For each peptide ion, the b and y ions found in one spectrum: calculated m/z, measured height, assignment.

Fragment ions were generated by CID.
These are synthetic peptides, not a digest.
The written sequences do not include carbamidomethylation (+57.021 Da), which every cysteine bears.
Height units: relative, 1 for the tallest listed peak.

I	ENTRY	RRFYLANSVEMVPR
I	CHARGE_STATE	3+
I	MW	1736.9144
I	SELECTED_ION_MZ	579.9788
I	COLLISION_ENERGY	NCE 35
peak_mz;RelativeIntensity;Ion
1002.504;0.07;y9
931.467;0.14;y8
921.505;0.03;b7
817.424;0.22;y7
807.462;0.05;b6
791.414;0.58;y13^2
782.409;0.29;b13^2
736.425;0.12;b5
733.882;0.59;b12^2
730.392;0.29;y6
713.363;0.19;y12^2
684.348;0.54;b11^2
639.829;0.03;y11^2
631.323;0.73;y5
623.341;0.03;b4
618.828;1.00;b10^2
558.298;0.37;y10^2
554.307;0.29;b9^2
504.772;0.31;b8^2
502.281;0.61;y4
466.237;0.14;y8^2
461.256;0.29;b7^2
460.278;0.44;b3
409.215;0.03;y7^2
404.235;0.14;b6^2
371.240;0.22;y3
368.716;0.12;b5^2
365.699;0.03;y6^2
316.165;0.03;y5^2
313.210;0.03;b2
312.174;0.05;b4^2
272.172;0.24;y2
251.644;0.03;y4^2
186.124;0.05;y3^2
175.119;0.15;y1
END

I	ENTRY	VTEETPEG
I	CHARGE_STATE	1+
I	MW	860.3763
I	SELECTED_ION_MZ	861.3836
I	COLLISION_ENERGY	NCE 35
peak_mz;RelativeIntensity;Ion
786.352;0.26;b7
762.315;0.01;y7
661.268;0.06;y6
657.309;0.05;b6
560.256;1.00;b5
532.225;0.15;y5
459.209;0.03;b4
403.182;0.13;y4
330.166;0.01;b3
302.135;0.35;y3
END

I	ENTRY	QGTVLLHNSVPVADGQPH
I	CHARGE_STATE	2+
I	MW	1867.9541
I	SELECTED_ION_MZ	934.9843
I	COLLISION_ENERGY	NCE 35
peak_mz;RelativeIntensity;Ion
1713.892;0.02;b17
1616.839;0.15;b16
1582.834;0.03;y15
1488.781;0.01;b15
1483.765;0.01;y14
1431.759;0.11;b14
1370.681;0.07;y13
1316.732;0.04;b13
1257.597;0.21;y12
1245.695;0.04;b12
1146.627;0.02;b11
1120.538;0.15;y11
1049.574;0.27;b10
1006.495;0.10;y10
950.505;0.03;b9
919.463;0.08;y9
870.955;0.06;y17^2
863.473;0.06;b8
857.450;0.12;b17^2
842.444;0.05;y16^2
820.395;1.00;y8
808.923;0.05;b16^2
791.920;0.05;y15^2
749.430;0.06;b7
744.894;0.01;b15^2
742.386;0.09;y14^2
723.342;0.02;y7
685.844;0.06;y13^2
629.302;0.05;y12^2
624.274;0.15;y6
612.372;0.02;b6
553.237;0.08;y5
438.210;0.21;y4
386.203;0.01;b4
381.188;0.01;y3
END

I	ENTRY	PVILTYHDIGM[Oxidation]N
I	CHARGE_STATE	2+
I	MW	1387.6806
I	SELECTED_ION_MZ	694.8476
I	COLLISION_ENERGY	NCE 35
peak_mz;RelativeIntensity;Ion
1291.635;0.02;y11
1256.634;0.08;b11
1192.567;0.36;y10
1109.599;0.16;b10
1079.483;0.36;y9
1052.578;0.78;b9
966.399;0.49;y8
939.493;0.14;b8
865.351;0.26;y7
824.466;0.11;b7
702.288;0.09;y6
628.821;1.00;b11^2
596.787;0.11;y10^2
565.229;0.07;y5
555.303;0.08;b10^2
540.245;0.01;y9^2
526.792;0.01;b9^2
524.344;0.10;b5
470.250;0.02;b8^2
450.202;0.05;y4
433.179;0.03;y7^2
423.297;0.14;b4
337.118;0.18;y3
310.213;0.21;b3
280.096;0.05;y2
197.128;0.03;b2
END